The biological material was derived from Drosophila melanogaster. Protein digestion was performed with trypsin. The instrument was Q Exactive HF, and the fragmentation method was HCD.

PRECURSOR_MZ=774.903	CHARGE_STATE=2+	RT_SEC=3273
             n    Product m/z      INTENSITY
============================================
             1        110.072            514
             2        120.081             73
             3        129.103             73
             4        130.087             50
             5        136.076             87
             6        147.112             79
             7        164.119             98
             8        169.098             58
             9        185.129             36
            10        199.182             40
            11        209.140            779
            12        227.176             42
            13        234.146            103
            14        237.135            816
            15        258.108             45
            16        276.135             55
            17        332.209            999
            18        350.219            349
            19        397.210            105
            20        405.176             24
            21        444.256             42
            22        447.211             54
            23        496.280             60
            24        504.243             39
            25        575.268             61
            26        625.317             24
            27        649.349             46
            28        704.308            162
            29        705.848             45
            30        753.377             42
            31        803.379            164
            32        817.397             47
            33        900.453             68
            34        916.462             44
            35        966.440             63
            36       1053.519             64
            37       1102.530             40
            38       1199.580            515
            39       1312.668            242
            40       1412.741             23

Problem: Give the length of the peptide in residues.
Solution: Length: 13 residues.

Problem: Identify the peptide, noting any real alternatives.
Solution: HVIPAMFQEVYSK
Probability: 90%

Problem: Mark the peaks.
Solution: Imm-H = 110.07 | Imm-F = 120.08 | y1-H2O = 129.10 | y1-NH3 = 130.09 | Imm-Y = 136.08 | y1 = 147.11 | PA internal = 169.10 | a2 = 209.14 | y2 = 234.15 | b2 = 237.14 | QE internal = 258.11 | FQ internal = 276.14 | b3-H2O = 332.21 | b3 = 350.22 | y3 = 397.21 | FQE internal = 405.18 | y4 = 496.28 | FQEV internal = 504.24 | PAMFQ internal = 575.27 | y5 = 625.32 | b6 = 649.35 | PAMFQE internal = 704.31 | y6 = 753.38 | y7 = 900.45 | b9 = 1053.52 | y9 = 1102.53 | y10 = 1199.58 | y11 = 1312.67